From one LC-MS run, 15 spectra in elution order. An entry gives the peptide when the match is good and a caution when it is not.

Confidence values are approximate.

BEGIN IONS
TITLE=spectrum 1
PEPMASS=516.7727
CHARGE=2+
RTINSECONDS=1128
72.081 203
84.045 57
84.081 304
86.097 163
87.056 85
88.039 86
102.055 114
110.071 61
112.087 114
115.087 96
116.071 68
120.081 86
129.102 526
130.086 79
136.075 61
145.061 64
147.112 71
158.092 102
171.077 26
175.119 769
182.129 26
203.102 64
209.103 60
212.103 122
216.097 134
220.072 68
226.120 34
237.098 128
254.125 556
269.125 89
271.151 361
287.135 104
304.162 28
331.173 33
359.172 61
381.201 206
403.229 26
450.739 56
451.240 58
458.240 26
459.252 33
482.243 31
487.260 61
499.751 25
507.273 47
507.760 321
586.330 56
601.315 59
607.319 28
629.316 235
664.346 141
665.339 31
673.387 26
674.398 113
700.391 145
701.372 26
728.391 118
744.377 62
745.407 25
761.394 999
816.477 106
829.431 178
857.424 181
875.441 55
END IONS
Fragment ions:
- 175.12: y(1) +R
- 304.16: y(2) +E
- 403.23: y(3) +V
- 607.32: y(5) +GF
- 664.35: y(6) +G
- 761.39: y(7) +P
- 381.20: y(7)^2
- 459.25: y(8)^2 +R
- 271.15: b(2) +NR
- 482.24: b(5) +PGG
- 629.32: b(6) +F
- 728.39: b(7) +V
- 857.42: b(8) +E
- 158.09: y(1)-NH3
- 287.14: y(2)-NH3
- 450.74: y(8)-NH3^2
- 254.13: b(2)-NH3
- 87.06: a(1)
- 700.39: a(7)
- 829.43: a(8)
- 507.76: prec-NH3^2
- 212.10: PGG internal
- 359.17: PGGF internal
- 458.24: PGGFV internal
- 72.08: imm V
- 84.05: imm E-H2O
- 102.06: imm E
- 112.09: imm R-NH3
- 120.08: imm F
- 451.24: y(8)-NH3^2 isotope
Best match: NRPGGFVER with an M+1 precursor
Posterior probability: 0.99

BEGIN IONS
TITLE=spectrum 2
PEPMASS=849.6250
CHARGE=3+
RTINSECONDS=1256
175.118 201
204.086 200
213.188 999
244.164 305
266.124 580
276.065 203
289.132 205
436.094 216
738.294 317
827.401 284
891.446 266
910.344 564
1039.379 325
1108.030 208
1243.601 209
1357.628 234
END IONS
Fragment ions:
- 244.16: y(2) +PK
- 738.29: y(6)
- 910.34: y(8) +GD
- 1039.38: y(9) +E
- 276.07: b(2) +C[+57.0215]D
- 436.09: b(3) +C[+57.0215]
Best match: C[+57.0215]DC[+57.0215]GTC[+57.0215]KC[+57.0215]DEGYEGDSC[+57.0215]SC[+57.0215]PK with an M+2 precursor
Posterior probability: 0.90

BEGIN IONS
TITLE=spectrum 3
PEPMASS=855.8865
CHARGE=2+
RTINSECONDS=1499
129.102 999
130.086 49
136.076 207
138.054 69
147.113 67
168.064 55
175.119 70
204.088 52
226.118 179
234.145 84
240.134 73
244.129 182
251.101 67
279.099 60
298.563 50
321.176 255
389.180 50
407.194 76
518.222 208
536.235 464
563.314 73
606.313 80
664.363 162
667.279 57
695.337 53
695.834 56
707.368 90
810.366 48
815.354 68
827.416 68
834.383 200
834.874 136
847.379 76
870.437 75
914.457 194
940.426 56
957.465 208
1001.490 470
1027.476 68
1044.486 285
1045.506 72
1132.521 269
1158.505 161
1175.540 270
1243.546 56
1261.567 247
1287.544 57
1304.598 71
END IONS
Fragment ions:
- 147.11: y(1) +K
- 234.15: y(2) +S
- 321.18: y(3) +S
- 606.31: y(6) +GGK[+43.0058]
- 707.37: y(7) +T
- 870.44: y(8) +Y
- 957.47: y(9) +S
- 1044.49: y(10) +S
- 1175.54: y(11) +M
- 1304.60: y(12) +E
- 279.10: b(2) +YD
- 407.19: b(3) +K
- 536.24: b(4) +E
- 667.28: b(5) +M
- 129.10: y(1)-H2O
- 130.09: y(1)-NH3
- 940.43: y(9)-NH3
- 1027.48: y(10)-NH3
- 1158.51: y(11)-NH3
- 1287.54: y(12)-NH3
- 389.18: b(3)-H2O
- 518.22: b(4)-H2O
- 251.10: a(2)
- 847.38: prec-NH3^2
- 244.13: DK internal
- 136.08: imm Y
Best match: YDKEMSSYTGGK[+43.0058]SSK
Posterior probability: 0.70
Also possible: another sequence or form [0.30]

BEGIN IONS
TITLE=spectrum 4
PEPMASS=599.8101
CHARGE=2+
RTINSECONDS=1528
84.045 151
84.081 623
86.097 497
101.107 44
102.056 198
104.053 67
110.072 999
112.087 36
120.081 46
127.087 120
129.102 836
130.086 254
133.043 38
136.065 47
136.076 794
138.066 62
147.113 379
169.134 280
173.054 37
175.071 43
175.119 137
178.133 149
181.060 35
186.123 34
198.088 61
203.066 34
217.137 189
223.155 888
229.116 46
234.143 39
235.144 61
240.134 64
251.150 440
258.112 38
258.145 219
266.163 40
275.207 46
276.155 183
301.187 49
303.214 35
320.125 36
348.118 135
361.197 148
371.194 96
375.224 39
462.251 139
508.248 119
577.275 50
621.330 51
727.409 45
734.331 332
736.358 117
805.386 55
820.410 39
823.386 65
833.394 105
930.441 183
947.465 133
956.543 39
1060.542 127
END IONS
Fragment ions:
- 147.11: y(1) +K
- 276.16: y(2) +E
- 375.22: y(3) +V
- 462.25: y(4) +S
- 577.28: y(5) +D
- 947.47: y(8) +QEI
- 1060.54: y(9) +I
- 251.15: b(2) +HI
- 508.25: b(4) +QE
- 621.33: b(5) +I
- 736.36: b(6) +D
- 823.39: b(7) +S
- 129.10: y(1)-H2O
- 130.09: y(1)-NH3
- 258.15: y(2)-H2O
- 930.44: y(8)-NH3
- 361.20: b(3)-H2O
- 805.39: b(7)-H2O
- 223.16: a(2)
- 175.07: DS-CO internal
- 203.07: DS internal
- 229.12: ID internal
- 84.05: imm E-H2O
- 84.08: imm K-NH3
- 86.10: imm L/I
- 101.11: imm K
- 102.06: imm E
- 110.07: imm H
Best match: HIQEIDSVEK with an M+1 precursor
Posterior probability: 0.99

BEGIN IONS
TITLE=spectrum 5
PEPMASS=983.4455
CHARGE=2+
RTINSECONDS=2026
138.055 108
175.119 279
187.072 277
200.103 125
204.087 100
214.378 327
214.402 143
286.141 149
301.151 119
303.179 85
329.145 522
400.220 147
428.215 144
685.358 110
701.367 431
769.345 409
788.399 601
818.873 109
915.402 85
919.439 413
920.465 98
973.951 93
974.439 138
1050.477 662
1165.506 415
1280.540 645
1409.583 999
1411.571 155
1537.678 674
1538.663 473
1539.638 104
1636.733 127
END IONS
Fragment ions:
- 175.12: y(1) +R
- 303.18: y(2) +Q
- 701.37: y(7)
- 788.40: y(8) +S
- 919.44: y(9) +M
- 1050.48: y(10) +M
- 1165.51: y(11) +D
- 1280.54: y(12) +D
- 1409.58: y(13) +E
- 1537.68: y(14) +K
- 769.35: y(14)^2
- 1636.73: y(15) +V
- 818.87: y(15)^2
- 200.10: b(3) +AAG
- 329.15: b(4) +E
- 428.22: b(5) +V
- 685.36: b(7) +KE
- 915.40: b(9) +DD
- 301.15: a(4)
- 400.22: a(5)
- 973.95: prec-H2O^2
- 974.44: prec-NH3^2
- 187.07: GE internal
- 286.14: GEV internal
Best match: AAGEVKEDDMMSGGGNIQR with an M+1 precursor
Posterior probability: 0.99

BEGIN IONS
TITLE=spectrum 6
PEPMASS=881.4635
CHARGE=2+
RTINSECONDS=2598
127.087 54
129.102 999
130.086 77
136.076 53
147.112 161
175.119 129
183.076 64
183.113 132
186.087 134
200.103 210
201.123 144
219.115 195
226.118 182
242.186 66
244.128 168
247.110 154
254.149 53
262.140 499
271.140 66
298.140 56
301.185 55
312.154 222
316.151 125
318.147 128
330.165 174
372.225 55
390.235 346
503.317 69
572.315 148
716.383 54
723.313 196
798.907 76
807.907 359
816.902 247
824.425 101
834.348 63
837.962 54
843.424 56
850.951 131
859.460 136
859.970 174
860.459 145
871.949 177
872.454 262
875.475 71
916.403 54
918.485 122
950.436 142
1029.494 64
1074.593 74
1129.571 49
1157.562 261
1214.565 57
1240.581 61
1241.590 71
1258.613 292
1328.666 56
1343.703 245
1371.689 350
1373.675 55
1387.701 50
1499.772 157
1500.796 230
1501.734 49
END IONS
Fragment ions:
- 147.11: y(1) +K
- 262.14: y(2) +D
- 390.24: y(3) +K
- 503.32: y(4) +L
- 1074.59: y(8)
- 716.38: y(11)^2 +LED
- 824.43: y(13)^2 +SE
- 201.12: b(2) +IS
- 330.17: b(3) +E
- 843.42: b(7)
- 1029.49: b(8) +W
- 1157.56: b(9) +Q
- 1258.61: b(10) +T
- 1371.69: b(11) +L
- 1499.77: b(12) +K
- 807.91: b(13)^2 +D
- 129.10: y(1)-H2O
- 130.09: y(1)-NH3
- 244.13: y(2)-H2O
- 372.23: y(3)-H2O
- 183.11: b(2)-H2O
- 312.15: b(3)-H2O
- 1240.58: b(10)-H2O
- 1241.59: b(10)-NH3
- 798.91: b(13)-H2O^2
- 871.95: prec-H2O^2
- 872.45: prec-NH3^2
- 242.19: LK internal
Best match: ISELEDRWQTLKDK with an M+1 precursor
Posterior probability: 0.99

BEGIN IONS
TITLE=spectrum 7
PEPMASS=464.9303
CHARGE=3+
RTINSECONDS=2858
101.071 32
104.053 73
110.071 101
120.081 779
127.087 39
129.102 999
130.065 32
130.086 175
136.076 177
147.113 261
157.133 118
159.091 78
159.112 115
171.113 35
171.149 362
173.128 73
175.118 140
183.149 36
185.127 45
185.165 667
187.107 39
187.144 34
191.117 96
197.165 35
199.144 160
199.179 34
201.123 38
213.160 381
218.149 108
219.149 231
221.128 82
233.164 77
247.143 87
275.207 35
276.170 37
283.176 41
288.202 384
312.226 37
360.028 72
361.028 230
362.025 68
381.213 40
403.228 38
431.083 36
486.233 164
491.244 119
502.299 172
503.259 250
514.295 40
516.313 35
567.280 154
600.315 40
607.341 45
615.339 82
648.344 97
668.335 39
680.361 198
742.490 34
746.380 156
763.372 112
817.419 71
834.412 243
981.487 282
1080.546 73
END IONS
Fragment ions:
- 147.11: y(1) +K
- 275.21: y(2) +K
- 648.34: y(5) +NQM
- 763.37: y(6) +D
- 834.41: y(7) +A
- 981.49: y(8) +F
- 491.24: y(8)^2
- 1080.55: y(9) +V
- 213.16: b(2) +VL
- 312.23: b(3) +V
- 129.10: y(1)-H2O
- 130.09: y(1)-NH3
- 185.17: a(2)
- 101.07: imm Q
- 104.05: imm M
- 120.08: imm F
Best match: VLVVFADNQMKK with an M+1 precursor
Posterior probability: 0.99

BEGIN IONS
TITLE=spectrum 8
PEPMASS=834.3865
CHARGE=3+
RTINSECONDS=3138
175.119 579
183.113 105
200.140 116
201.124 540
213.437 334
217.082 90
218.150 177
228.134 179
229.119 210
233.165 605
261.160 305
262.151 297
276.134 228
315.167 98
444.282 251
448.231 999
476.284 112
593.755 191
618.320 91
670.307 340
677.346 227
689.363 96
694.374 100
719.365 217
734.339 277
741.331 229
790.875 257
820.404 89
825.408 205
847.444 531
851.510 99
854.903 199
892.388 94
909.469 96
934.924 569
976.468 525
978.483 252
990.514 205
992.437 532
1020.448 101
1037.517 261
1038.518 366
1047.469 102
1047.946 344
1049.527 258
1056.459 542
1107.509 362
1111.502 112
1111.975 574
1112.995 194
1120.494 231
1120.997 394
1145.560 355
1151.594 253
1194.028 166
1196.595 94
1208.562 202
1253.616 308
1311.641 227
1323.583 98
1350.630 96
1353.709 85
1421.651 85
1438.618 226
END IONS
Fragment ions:
- 175.12: y(1) +R
- 262.15: y(2) +S
- 448.23: y(3) +W
- 892.39: y(7)
- 1020.45: y(8) +Q
- 670.31: y(10)^2 +YR
- 734.34: y(11)^2 +Q
- 790.88: y(12)^2 +L
- 854.90: y(13)^2 +Q
- 934.92: y(14)^2 +C[+57.0215]
- 992.44: y(15)^2 +D
- 1056.46: y(16)^2 +Q
- 1120.49: y(17)^2 +Q
- 1194.03: y(18)^2 +F
- 261.16: b(2) +IF
- 1047.47: y(16)-H2O^2
- 1047.95: y(16)-NH3^2
- 1111.98: y(17)-NH3^2
- 1111.50: b(17)-NH3^2
- 233.17: a(2)
- 276.13: FQ internal
- 1121.00: y(17)^2 isotope
Best match: IFQQDC[+57.0215]QLQYRQEEADWSR with an M+1 precursor
Posterior probability: 0.99

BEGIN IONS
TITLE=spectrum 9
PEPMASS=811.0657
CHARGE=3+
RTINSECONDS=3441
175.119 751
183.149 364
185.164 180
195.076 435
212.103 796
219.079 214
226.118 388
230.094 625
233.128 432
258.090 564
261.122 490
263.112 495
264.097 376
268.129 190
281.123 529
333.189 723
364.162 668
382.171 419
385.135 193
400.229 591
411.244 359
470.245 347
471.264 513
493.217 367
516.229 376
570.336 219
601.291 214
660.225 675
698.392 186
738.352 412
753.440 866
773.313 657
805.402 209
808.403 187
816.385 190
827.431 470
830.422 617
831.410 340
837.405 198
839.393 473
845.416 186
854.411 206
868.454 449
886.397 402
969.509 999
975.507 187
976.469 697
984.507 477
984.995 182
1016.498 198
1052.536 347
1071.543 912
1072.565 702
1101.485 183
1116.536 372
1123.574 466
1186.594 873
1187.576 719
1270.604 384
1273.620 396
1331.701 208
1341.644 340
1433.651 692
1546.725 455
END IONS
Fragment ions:
- 175.12: y(1) +R
- 400.23: y(3) +PQ
- 471.26: y(4) +A
- 570.34: y(5) +V
- 698.39: y(6) +Q
- 827.43: y(7) +E
- 1071.54: y(9) +PF
- 1186.59: y(10) +N[+0.9840]
- 830.42: b(8)
- 1270.60: y(11)-NH3
Best match: KANNPFASPQSTN[+0.9840]PFEQVAPQR with an M+2 precursor
Posterior probability: 0.60
Also possible: KAN[+0.9840]NPFASPQSTNPFEQVAPQR with an M+2 precursor [0.15]; KANN[+0.9840]PFASPQSTNPFEQVAPQR with an M+2 precursor [0.10]; another sequence or form [0.15]

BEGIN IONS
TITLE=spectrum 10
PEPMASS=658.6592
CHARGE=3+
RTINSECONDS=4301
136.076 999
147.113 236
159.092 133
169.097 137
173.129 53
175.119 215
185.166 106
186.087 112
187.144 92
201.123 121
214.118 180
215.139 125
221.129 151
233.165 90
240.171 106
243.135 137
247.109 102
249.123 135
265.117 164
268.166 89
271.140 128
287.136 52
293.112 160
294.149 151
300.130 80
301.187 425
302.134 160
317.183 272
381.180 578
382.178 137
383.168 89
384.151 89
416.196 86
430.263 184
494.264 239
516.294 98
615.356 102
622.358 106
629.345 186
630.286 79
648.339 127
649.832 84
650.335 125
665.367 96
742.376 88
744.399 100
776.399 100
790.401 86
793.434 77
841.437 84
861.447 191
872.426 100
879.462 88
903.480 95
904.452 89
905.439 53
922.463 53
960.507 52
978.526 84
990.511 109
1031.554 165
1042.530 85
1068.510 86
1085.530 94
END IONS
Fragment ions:
- 147.11: y(1) +K
- 294.15: y(2) +M[+15.9949]
- 381.18: y(3) +S
- 494.26: y(4) +L
- 665.37: y(5) +K[+43.0058]
- 922.46: y(7) +EQ
- 1085.53: y(8) +Y
- 214.12: b(2) +VN
- 271.14: b(3) +G
- 317.18: y(3)-CH4SO
- 430.26: y(4)-CH4SO
- 648.34: y(5)-NH3
- 776.40: y(6)-NH3
- 904.45: y(7)-H2O
- 905.44: y(7)-NH3
- 1068.51: y(8)-NH3
- 630.29: b(6)-NH3
- 173.13: LS-CO internal
- 186.09: GQ internal
- 201.12: LS internal
- 215.14: LE-CO internal
- 221.13: TF-CO internal
- 243.14: LE internal
- 249.12: TF internal
- 265.12: EY-CO internal
- 287.14: GQT internal
- 293.11: EY internal
- 300.13: NGQ internal
- 136.08: imm Y
Best match: VNGQTFLEYEQK[+43.0058]LSM[+15.9949]K
Posterior probability: 0.90

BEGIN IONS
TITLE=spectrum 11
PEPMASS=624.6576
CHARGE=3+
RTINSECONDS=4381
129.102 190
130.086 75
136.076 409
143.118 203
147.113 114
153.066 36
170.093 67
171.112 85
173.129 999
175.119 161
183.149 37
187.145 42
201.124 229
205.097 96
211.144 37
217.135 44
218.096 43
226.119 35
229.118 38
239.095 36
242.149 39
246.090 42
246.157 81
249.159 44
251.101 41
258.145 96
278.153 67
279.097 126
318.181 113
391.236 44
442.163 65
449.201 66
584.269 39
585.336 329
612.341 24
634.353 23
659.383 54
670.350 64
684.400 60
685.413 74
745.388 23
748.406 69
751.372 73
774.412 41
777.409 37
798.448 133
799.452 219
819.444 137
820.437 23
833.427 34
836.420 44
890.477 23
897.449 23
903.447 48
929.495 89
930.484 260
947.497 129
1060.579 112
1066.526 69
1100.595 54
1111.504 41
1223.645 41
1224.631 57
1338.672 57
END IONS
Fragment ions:
- 147.11: y(1) +K
- 278.15: y(2) +M
- 391.24: y(3) +L
- 634.35: y(5) +KD
- 748.41: y(6) +N
- 819.44: y(7) +A
- 947.50: y(8) +Q
- 1060.58: y(9) +L
- 1223.65: y(10) +Y
- 1338.67: y(11) +D
- 751.37: y(12)^2 +Y
- 836.42: y(14)^2 +GI
- 201.12: b(2) +SI
- 258.15: b(3) +G
- 129.10: y(1)-H2O
- 130.09: y(1)-NH3
- 929.50: y(8)-H2O
- 173.13: a(2)
- 143.12: IG-CO internal
- 171.11: IG internal
- 229.12: DL internal
- 242.15: LQ internal
- 251.10: YD-CO internal
- 279.10: YD internal
- 442.16: YDY internal
- 449.20: GIYD internal
- 136.08: imm Y
Best match: SIGIYDYLQANKDLMK
Posterior probability: 0.99

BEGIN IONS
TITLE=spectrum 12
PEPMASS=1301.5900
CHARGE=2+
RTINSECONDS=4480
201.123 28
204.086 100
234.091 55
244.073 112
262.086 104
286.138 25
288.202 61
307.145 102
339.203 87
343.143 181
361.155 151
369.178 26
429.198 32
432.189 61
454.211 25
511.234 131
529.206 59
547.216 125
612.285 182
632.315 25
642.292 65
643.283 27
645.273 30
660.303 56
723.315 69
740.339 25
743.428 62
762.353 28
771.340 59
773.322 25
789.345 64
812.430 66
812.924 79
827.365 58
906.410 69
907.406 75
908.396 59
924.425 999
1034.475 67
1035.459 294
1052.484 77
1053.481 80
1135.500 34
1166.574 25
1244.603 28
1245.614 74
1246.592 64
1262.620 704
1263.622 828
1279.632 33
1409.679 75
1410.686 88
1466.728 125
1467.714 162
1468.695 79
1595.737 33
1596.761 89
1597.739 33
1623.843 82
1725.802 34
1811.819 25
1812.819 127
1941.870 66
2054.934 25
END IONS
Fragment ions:
- 307.15: y(2) +C[+57.0215]K
- 454.21: y(3) +F
- 511.23: y(4) +G
- 612.29: y(5) +T
- 740.34: y(6) +Q
- 827.37: y(7) +S
- 924.43: y(8) +P
- 1052.48: y(9) +Q
- 1262.62: y(11) +PI
- 1409.68: y(12) +F
- 1466.73: y(13) +G
- 1595.74: y(14) +E
- 1811.82: y(16) +SE
- 906.41: y(16)^2
- 262.09: b(2) +C[+57.0215]T
- 361.16: b(3) +V
- 432.19: b(4) +A
- 547.22: b(5) +D
- 660.30: b(6) +L
- 789.35: b(7) +E
- 723.32: y(6)-NH3
- 907.41: y(8)-NH3
- 1034.48: y(9)-H2O
- 1035.46: y(9)-NH3
- 1244.60: y(11)-H2O
- 1245.61: y(11)-NH3
- 244.07: b(2)-H2O
- 343.14: b(3)-H2O
- 529.21: b(5)-H2O
- 642.29: b(6)-H2O
- 771.34: b(7)-H2O
- 234.09: a(2)
- 201.12: TV internal
- 286.14: VAD internal
- 339.20: PIQ internal
- 429.20: ADLE internal
- 1053.48: y(9) isotope
- 1263.62: y(11) isotope
- 1410.69: y(12) isotope
- 1812.82: y(16) isotope
Best match: C[+57.0215]TVADLESEEGFPIQPSQTGFC[+57.0215]K with an M+2 precursor
Posterior probability: 0.98

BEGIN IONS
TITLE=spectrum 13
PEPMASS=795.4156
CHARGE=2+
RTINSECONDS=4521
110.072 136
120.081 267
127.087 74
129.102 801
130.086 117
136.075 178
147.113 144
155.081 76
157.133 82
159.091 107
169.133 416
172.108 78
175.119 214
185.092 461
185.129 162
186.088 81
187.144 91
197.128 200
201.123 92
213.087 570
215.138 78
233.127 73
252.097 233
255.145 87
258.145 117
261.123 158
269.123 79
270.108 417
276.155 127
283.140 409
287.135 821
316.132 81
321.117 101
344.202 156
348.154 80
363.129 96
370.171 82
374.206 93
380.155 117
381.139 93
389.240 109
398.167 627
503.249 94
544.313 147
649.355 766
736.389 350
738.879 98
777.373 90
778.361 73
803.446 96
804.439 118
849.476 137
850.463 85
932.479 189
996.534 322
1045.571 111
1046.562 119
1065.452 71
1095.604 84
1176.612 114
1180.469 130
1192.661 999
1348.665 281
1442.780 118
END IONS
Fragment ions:
- 147.11: y(1) +K
- 276.16: y(2) +E
- 389.24: y(3) +I
- 649.36: y(5) +PY
- 736.39: y(6) +S
- 849.48: y(7) +L
- 996.53: y(8) +F
- 1095.60: y(9) +V
- 1192.66: y(10) +P
- 213.09: b(2) +DP
- 270.11: b(3) +G
- 398.17: b(4) +Q
- 129.10: y(1)-H2O
- 130.09: y(1)-NH3
- 258.15: y(2)-H2O
- 252.10: b(3)-H2O
- 380.16: b(4)-H2O
- 381.14: b(4)-NH3
- 185.09: a(2)
- 370.17: a(4)
- 127.09: PG-CO internal
- 155.08: PG internal
- 169.13: PV-CO internal
- 186.09: GQ internal
- 197.13: PV internal
- 201.12: LS internal
- 233.13: PY-CO internal
- 261.12: PY internal
- 283.14: PGQ internal
- 348.15: SPY internal
- 374.21: PYI internal
- 503.25: PYIE internal
- 544.31: PVFLS internal
- 120.08: imm F
- 136.08: imm Y
Best match: DPGQPVFLSPYIEK
Posterior probability: 0.99

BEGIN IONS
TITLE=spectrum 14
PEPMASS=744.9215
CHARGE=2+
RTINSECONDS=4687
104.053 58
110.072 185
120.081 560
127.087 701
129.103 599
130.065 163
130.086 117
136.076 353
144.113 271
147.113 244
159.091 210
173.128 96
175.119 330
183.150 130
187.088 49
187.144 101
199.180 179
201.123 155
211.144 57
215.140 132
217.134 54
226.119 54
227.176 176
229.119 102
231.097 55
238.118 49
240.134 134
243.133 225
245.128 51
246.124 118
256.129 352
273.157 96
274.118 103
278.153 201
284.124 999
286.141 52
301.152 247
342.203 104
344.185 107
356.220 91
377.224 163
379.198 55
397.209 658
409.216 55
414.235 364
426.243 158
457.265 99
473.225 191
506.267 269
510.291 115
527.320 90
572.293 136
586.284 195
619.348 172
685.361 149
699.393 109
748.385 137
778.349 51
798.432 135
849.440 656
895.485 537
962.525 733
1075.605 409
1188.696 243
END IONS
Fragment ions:
- 147.11: y(1) +K
- 278.15: y(2) +M
- 377.22: y(3) +V
- 506.27: y(4) +E
- 619.35: y(5) +I
- 748.39: y(6) +E
- 849.44: y(7) +T
- 962.53: y(8) +I
- 1075.61: y(9) +L
- 1188.70: y(10) +L
- 301.15: b(2) +K[+43.0058]E
- 414.24: b(3) +L
- 527.32: b(4) +L
- 129.10: y(1)-H2O
- 130.09: y(1)-NH3
- 284.12: b(2)-NH3
- 397.21: b(3)-NH3
- 510.29: b(4)-NH3
- 144.11: a(1)
- 273.16: a(2)
- 187.14: IT-CO internal
- 199.18: LL-CO internal
- 201.12: EV-CO internal
- 215.14: IT internal
- 227.18: LL internal
- 229.12: EV internal
- 231.10: TE internal
- 243.13: EL internal
- 342.20: IEV internal
- 344.19: ITE internal
- 356.22: ELL internal
- 457.27: LITE internal
- 473.23: TEIE internal
- 104.05: imm M
Best match: K[+43.0058]ELLITEIEVMK
Posterior probability: 0.90

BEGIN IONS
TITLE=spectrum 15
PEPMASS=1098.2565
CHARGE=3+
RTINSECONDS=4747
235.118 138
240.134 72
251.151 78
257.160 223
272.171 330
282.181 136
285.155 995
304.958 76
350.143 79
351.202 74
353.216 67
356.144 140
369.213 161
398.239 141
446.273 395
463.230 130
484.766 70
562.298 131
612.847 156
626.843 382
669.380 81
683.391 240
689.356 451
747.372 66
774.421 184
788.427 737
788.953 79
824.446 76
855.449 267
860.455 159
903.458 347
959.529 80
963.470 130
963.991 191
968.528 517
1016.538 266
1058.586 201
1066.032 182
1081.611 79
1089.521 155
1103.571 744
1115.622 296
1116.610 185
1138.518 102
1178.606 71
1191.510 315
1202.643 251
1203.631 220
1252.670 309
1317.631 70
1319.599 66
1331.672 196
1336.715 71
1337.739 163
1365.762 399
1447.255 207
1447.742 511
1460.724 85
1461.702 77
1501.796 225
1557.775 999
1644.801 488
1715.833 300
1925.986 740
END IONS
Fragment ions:
- 446.27: y(4)
- 689.36: y(7) +GAD
- 788.43: y(8) +V
- 903.46: y(9) +D
- 1016.54: y(10) +L
- 1103.57: y(11) +S
- 1202.64: y(12) +V
- 1331.67: y(13) +E
- 1460.72: y(14) +E
- 1557.78: y(15) +P
- 1644.80: y(16) +S
- 1715.83: y(17) +A
- 1925.99: y(19) +PL
- 1447.26: y(28)^2
- 285.16: b(3) +GNI
- 398.24: b(4) +L
- 747.37: b(7) +PHD
- 860.46: b(8) +I
- 959.53: b(9) +V
- 1058.59: b(10) +V
- 1115.62: b(11) +G
- 1252.67: b(12) +H
- 626.84: b(12)^2
- 1365.76: b(13) +L
- 683.39: b(13)^2
- 257.16: a(3)
- 235.12: PH internal
- 251.15: HL internal
- 282.18: PLA internal
- 350.14: PHD internal
- 356.14: PEE internal
- 369.21: PLAS internal
- 463.23: LPHD internal
- 562.30: PHDIV internal
Best match: GNILPHDIVVGHLPLASPEEVSLDVGADITGR with an M+2 precursor
Posterior probability: 0.99

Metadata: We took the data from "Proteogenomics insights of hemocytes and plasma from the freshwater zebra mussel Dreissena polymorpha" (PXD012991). Sample: Dreissena polymorpha. Digest: trypsin. These spectra were measured on Q Exactive.